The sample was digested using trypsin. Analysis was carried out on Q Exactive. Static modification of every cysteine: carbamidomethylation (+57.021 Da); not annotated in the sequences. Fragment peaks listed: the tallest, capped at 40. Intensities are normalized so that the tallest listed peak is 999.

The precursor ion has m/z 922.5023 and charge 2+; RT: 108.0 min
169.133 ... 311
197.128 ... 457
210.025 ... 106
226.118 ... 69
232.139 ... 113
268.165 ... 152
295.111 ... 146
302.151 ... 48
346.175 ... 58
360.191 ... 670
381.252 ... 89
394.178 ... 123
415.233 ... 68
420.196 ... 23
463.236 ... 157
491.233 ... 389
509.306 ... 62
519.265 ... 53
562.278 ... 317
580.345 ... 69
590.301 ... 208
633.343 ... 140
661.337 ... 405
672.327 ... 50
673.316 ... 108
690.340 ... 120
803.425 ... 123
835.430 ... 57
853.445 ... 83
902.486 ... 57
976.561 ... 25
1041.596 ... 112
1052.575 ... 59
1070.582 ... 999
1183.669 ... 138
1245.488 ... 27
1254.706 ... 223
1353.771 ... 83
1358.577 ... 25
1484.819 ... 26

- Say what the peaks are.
  y6 562.278; y7 690.340; y8 803.425; y9 902.486; y11 1070.582; y12 1183.669; y13 1254.706; y15 1484.819; b2 197.128; b3 360.191; b4 491.233; b5 590.301; b6 661.337; b13 1353.771; y7-18 672.327; y7-17 673.316; y11-18 1052.575; a2 169.133; a4 463.236; a6 633.343; int PAV 268.165; int YM 295.111; int MVA 302.151; int VAIP 381.252; int VYM 394.178; int PAVIQ 509.306; int PAVIQA 580.345

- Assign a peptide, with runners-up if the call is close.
  PVYMVAIPAVIQAGSEAK
Estimated confidence: 99%

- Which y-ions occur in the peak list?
  y6, y7, y8, y9, y11, y12, y13 and y15.

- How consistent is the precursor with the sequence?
  The computed m/z is 922.5030; the error is therefore -0.7 ppm.

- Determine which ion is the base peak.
  Ion: y11. m/z: 1070.582. Corresponds to the last 11 residues (PAVIQAGSEAK), charge 1+.

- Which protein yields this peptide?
  Alpha-2-macroglobulin (LOC106612537, A0ABM3FAY5), residues 29 to 46; number of other genes with the same peptide: 5.